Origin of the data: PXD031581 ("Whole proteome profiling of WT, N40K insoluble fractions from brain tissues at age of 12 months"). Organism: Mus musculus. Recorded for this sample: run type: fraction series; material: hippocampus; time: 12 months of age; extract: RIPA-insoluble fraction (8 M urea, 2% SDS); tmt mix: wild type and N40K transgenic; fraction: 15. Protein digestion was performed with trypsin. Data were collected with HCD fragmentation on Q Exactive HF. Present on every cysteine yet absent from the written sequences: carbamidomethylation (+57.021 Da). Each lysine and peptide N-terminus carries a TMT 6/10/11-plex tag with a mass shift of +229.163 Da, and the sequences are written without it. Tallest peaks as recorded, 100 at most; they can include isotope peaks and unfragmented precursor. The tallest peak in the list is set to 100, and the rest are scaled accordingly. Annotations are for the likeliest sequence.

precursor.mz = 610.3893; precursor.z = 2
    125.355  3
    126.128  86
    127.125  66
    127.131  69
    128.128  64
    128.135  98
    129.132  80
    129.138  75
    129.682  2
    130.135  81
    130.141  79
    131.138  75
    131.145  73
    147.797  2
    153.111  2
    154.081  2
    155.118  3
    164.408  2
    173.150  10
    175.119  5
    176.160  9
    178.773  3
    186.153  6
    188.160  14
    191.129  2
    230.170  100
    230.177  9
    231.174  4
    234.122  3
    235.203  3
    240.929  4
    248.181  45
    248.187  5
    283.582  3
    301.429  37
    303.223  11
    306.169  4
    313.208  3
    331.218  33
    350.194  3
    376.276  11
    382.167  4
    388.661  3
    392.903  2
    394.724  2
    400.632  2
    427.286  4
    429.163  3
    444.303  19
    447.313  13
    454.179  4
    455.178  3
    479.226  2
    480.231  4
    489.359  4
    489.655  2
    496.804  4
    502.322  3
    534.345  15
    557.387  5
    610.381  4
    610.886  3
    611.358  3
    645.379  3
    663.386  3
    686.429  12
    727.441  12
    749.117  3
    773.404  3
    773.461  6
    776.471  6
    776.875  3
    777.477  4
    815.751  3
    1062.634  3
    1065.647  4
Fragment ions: 126.128 (reporter ion); 127.125 (reporter ion); 127.131 (reporter ion); 128.128 (reporter ion); 128.135 (reporter ion); 129.132 (reporter ion); 129.138 (reporter ion); 130.135 (reporter ion); 130.141 (reporter ion); 131.138 (reporter ion); 131.145 (reporter ion); 230.170 (cleaved tag); 231.174 (cleaved tag isotope); 303.223 (a1); 331.218 (b1); 376.276 (y1); 444.303 (b2); 447.313 (y2); 534.345 (y3); 557.387 (b3); 645.379 (y4-H2O); 663.386 (y4); 686.429 (b4); 773.461 (b5); 776.471 (y5); 777.477 (y5 isotope)
Peptide: TILESAK
Estimated probability: 99%
Runners-up: n/a
Molecular formula: C49[13C]8H100N10[15N]2O16 | Precursor mass error: +4.2 ppm | Explained intensity: 80% | Bonds covered: 6 of 6 | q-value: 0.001